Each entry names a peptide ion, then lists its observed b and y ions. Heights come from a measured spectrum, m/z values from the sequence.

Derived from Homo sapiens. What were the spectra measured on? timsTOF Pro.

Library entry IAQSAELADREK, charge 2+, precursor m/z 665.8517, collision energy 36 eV
<pre>
276.155 / 0.463 y2
313.187 / 0.397 b3
400.219 / 0.413 b4
432.257 / 0.521 y3
471.256 / 0.331 b5
547.283 / 0.595 y4
600.299 / 0.364 b6
618.321 / 0.793 y5
713.383 / 0.347 b7
731.405 / 0.992 y6
860.447 / 0.570 y7
931.484 / 0.256 y8
1018.516 / 1.000 y9
1146.575 / 0.306 y10
1184.591 / 0.091 b11
1217.612 / 0.083 y11
</pre>

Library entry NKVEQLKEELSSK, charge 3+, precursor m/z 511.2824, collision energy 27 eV
<pre>
234.145 / 0.223 y2
321.177 / 0.252 y3
434.261 / 0.460 y4
471.256 / 0.353 b4
485.272 / 0.446 b8^2
563.304 / 0.201 y5
595.817 / 0.518 y10^2
599.315 / 0.187 b5
645.351 / 1.000 y11^2
692.346 / 0.173 y6
712.399 / 0.396 b6
820.441 / 0.338 y7
840.494 / 0.317 b7
933.525 / 0.209 y8
</pre>

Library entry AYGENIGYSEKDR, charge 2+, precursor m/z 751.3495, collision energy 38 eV
<pre>
235.108 / 0.249 b2
290.146 / 0.296 y2
292.129 / 0.450 b3
418.241 / 0.286 y3
421.172 / 0.201 b4
535.215 / 0.333 b5
547.283 / 0.222 y4
634.315 / 0.286 y5
648.299 / 0.413 b6
705.320 / 0.228 b7
797.379 / 0.058 y6
854.400 / 1.000 y7
868.384 / 0.069 b8
955.416 / 0.132 b9
967.484 / 0.053 y8
1081.527 / 0.619 y9
1210.570 / 0.053 y10
1267.591 / 0.058 y11
1327.580 / 0.265 b12
</pre>

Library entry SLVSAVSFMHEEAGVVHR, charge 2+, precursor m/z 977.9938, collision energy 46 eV
<pre>
300.192 / 0.529 b3
312.178 / 1.000 y2
387.224 / 0.659 b4
411.246 / 0.788 y3
458.261 / 0.788 b5
510.315 / 0.318 y4
557.329 / 0.400 b6
567.336 / 0.494 y5
638.373 / 0.271 y6
644.361 / 0.471 b7
767.416 / 0.518 y7
791.430 / 0.259 b8
896.458 / 0.259 y8
922.470 / 0.271 b9
1033.517 / 0.577 y9
1059.529 / 0.129 b10
1164.558 / 0.753 y10
1311.626 / 0.376 y11
1317.614 / 0.306 b12
1398.658 / 0.412 y12
1497.727 / 0.247 y13
1568.764 / 0.118 y14
</pre>

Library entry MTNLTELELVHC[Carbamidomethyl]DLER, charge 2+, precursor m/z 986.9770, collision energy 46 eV
<pre>
233.095 / 0.793 b2
304.162 / 0.595 y2
347.138 / 0.431 b3
417.246 / 0.440 y3
460.222 / 0.586 b4
532.273 / 0.871 y4
561.270 / 0.431 b5
690.313 / 0.793 b6
692.303 / 0.879 y5
803.397 / 0.354 b7
829.362 / 0.535 y6
928.431 / 0.414 y7
932.439 / 1.000 b8
1041.515 / 0.405 y8
1045.523 / 0.207 b9
1144.592 / 0.086 b10
1170.557 / 0.250 y9
1281.651 / 0.396 b11
1283.641 / 0.319 y10
1412.684 / 0.216 y11
1513.732 / 0.457 y12
</pre>

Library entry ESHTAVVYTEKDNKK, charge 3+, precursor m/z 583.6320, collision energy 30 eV
<pre>
275.208 / 0.441 y2
316.690 / 0.541 y5^2
354.141 / 0.414 b3
389.251 / 0.441 y3
455.188 / 0.441 b4
504.278 / 0.729 y4
513.267 / 1.000 y8^2
526.226 / 0.099 b5
562.801 / 0.577 y9^2
625.294 / 0.459 b6
632.373 / 0.306 y5
647.854 / 0.099 y11^2
680.823 / 0.532 b12^2
698.378 / 0.423 y12^2
724.362 / 0.522 b7
761.415 / 0.595 y6
766.907 / 0.469 y13^2
801.892 / 0.748 b14^2
810.423 / 0.306 y14^2
862.463 / 0.423 y7
887.426 / 0.090 b8
1025.526 / 0.378 y8
</pre>

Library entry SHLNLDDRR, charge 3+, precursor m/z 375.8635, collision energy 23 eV
<pre>
223.627 / 0.628 y3^2
225.098 / 0.436 b2
331.220 / 0.167 y2
337.683 / 0.333 y5^2
338.182 / 0.487 b3
394.704 / 0.192 y6^2
446.247 / 0.308 y3
451.246 / 1.000 y7^2
452.225 / 0.070 b4
565.309 / 0.141 b5
674.358 / 0.327 y5
788.401 / 0.064 y6
951.464 / 0.064 b8
</pre>

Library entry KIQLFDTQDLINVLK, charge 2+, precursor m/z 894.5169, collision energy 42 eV
<pre>
370.245 / 0.623 b3
483.329 / 0.159 b4
630.397 / 0.333 b5
699.476 / 0.623 y6
745.424 / 0.304 b6
942.562 / 0.725 y8
974.531 / 1.000 b8
1043.609 / 0.826 y9
1202.642 / 0.696 b10
</pre>

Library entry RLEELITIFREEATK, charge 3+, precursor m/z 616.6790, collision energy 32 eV
<pre>
248.160 / 0.401 y2
319.198 / 0.282 y3
399.235 / 0.366 b3
428.250 / 0.282 b7^2
497.272 / 0.289 y8^2
528.278 / 0.528 b4
547.796 / 0.282 y9^2
577.283 / 0.148 y5
636.377 / 0.303 b10^2
641.362 / 1.000 b5
660.880 / 0.197 y11^2
725.401 / 0.662 y12^2
733.384 / 0.338 y6
754.446 / 0.380 b6
765.420 / 0.472 b12^2
800.938 / 0.810 b13^2
851.462 / 0.268 b14^2
855.493 / 0.444 b7
968.578 / 0.092 b8
993.536 / 0.239 y8
1094.584 / 0.204 y9
1207.668 / 0.239 y10
</pre>

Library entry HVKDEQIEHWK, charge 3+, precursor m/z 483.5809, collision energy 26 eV
<pre>
237.135 / 0.327 b2
240.632 / 0.427 b4^2
333.192 / 0.227 y2
365.230 / 0.482 b3
470.251 / 0.327 y3
480.257 / 0.773 b4
485.243 / 0.182 y7^2
558.775 / 0.236 b9^2
599.294 / 1.000 y4
606.804 / 0.927 y9^2
609.299 / 0.109 b5
651.815 / 0.646 b10^2
656.338 / 0.427 y10^2
712.378 / 0.600 y5
737.358 / 0.845 b6
850.442 / 0.636 b7
979.484 / 0.455 b8
</pre>

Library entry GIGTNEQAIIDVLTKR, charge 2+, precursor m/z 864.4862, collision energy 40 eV
<pre>
303.214 / 0.512 y2
329.182 / 0.536 b4
404.262 / 1.000 y3
443.225 / 0.155 b5
517.346 / 0.798 y4
572.267 / 0.738 b6
616.414 / 0.417 y5
700.326 / 0.679 b7
731.441 / 0.595 y6
771.363 / 0.619 b8
844.525 / 0.464 y7
884.447 / 0.345 b9
957.609 / 0.488 y8
997.531 / 0.131 b10
1028.646 / 0.440 y9
1112.558 / 0.548 b11
1156.705 / 0.524 y10
1211.627 / 0.310 b12
1285.747 / 0.393 y11
1399.790 / 0.119 y12
</pre>

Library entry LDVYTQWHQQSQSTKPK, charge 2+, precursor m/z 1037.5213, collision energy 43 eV
<pre>
244.166 / 0.480 y2
328.187 / 0.720 b3
372.261 / 0.187 y3
473.308 / 0.173 y4
491.250 / 1.000 b4
560.340 / 0.947 y5
592.298 / 0.413 b5
688.399 / 0.293 y6
720.356 / 0.133 b6
775.431 / 0.133 y7
903.489 / 0.800 y8
906.436 / 0.653 b7
1031.548 / 0.573 y9
1168.607 / 0.640 y10
1354.686 / 0.133 y11
1601.734 / 0.533 b13
</pre>

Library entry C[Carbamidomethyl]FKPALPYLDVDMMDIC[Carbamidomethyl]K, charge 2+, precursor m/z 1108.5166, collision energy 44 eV
<pre>
307.143 / 0.371 y2
308.106 / 0.314 b2
420.228 / 0.300 y3
436.201 / 0.729 b3
604.291 / 0.329 b5
717.375 / 0.886 b6
797.335 / 0.586 y6
977.491 / 0.157 b8
1011.431 / 0.157 y8
1090.575 / 0.386 b9
1205.602 / 1.000 b10
</pre>